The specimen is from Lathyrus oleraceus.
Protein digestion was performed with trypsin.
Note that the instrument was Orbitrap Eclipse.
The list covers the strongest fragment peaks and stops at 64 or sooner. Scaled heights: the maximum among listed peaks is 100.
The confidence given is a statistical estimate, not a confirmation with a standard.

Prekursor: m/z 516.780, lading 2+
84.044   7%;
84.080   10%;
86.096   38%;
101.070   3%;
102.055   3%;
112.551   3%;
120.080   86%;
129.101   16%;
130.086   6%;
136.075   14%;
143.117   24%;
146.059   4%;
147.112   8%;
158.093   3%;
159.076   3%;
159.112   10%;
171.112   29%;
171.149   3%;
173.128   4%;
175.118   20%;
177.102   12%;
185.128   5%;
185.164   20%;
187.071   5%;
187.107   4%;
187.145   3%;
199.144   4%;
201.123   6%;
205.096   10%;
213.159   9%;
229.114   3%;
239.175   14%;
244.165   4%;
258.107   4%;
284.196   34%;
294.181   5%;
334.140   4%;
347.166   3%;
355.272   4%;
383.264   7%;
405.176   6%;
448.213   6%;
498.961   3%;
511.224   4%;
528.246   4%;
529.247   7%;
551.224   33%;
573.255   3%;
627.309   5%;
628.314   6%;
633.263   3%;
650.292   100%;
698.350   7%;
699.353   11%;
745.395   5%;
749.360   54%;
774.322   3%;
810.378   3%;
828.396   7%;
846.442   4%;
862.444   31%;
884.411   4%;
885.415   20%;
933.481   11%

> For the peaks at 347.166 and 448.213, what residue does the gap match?
The gap is 101.047, which matches threonine (T), residue mass 101.048.

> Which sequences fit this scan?
VALVVCTGDR
Assignment confidence: 99%

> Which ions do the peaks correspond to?
86.10 is Imm-L/I, 143.12 is a2, 158.09 is y1-NH3, 159.08 is int. TG, 171.11 is b2, 171.15 is int. VV-CO, 175.12 is y1, 185.13 is int. AL, 185.16 is int. LV-CO, 199.14 is int. VV, 213.16 is int. LV, 284.20 is b3, 347.17 is y3, 355.27 is a4, 383.26 is b4, 448.21 is y4, 551.22 is y5, 633.26 is y6-NH3, 650.29 is y6, 749.36 is y7, 862.44 is y8, 933.48 is y9

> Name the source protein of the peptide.
ATP synthase gamma chain, chloroplastic (ATPC, P28552, Pisum sativum), residues 128 to 137; number of other genes with the same peptide: 1.

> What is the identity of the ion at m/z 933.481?
The ion at m/z 933.481 is y9, corresponding to the last 9 residues (ALVVCTGDR), charge 1+.

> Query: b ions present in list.
b2, b3 and b4.